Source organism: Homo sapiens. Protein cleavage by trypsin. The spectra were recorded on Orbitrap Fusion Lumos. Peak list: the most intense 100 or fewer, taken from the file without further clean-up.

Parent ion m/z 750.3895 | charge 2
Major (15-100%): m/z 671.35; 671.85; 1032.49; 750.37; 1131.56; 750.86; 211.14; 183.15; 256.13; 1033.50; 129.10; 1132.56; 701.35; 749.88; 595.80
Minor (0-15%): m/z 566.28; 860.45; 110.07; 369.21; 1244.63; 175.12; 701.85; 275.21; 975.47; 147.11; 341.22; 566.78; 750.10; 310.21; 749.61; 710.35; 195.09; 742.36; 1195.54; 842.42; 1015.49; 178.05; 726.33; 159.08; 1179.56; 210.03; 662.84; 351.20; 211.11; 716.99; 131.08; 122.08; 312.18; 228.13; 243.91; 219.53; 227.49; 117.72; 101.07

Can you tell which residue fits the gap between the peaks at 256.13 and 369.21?
A difference of 113.08 is observed; it matches leucine or isoleucine (L/I), residue mass 113.08.

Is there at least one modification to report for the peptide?
Modifications to report: none.

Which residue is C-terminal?
K, lysine.

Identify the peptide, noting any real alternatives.
SAPIVGDQEQAEKK - high, 99%

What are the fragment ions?
671.35 y12(2+)
671.85 y12(2+) isotope
1032.49 y9
1131.56 y10
211.14 int PI
183.15 int PI-CO
256.13 b3
1033.50 y9 isotope
129.10 y1-H2O
1132.56 y10 isotope
566.28 y10(2+)
860.45 y7
369.21 b4
1244.63 y11
275.21 y2
975.47 y8
147.11 y1
341.22 a4
566.78 y10(2+) isotope
310.21 int PIV
159.08 b2
662.84 y12-NH3(2+)
351.20 b4-H2O
131.08 a2
228.13 a3
101.07 Imm-Q

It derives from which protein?
A-kinase anchor protein 3 (AKAP3, O75969), residues 575 to 588.

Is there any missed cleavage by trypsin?
No cut occurred after K13, so the count is 1.

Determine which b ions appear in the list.
b2, b3 and b4.

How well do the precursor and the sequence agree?
The theoretical m/z is 750.3886, which gives an error of +1.1 ppm.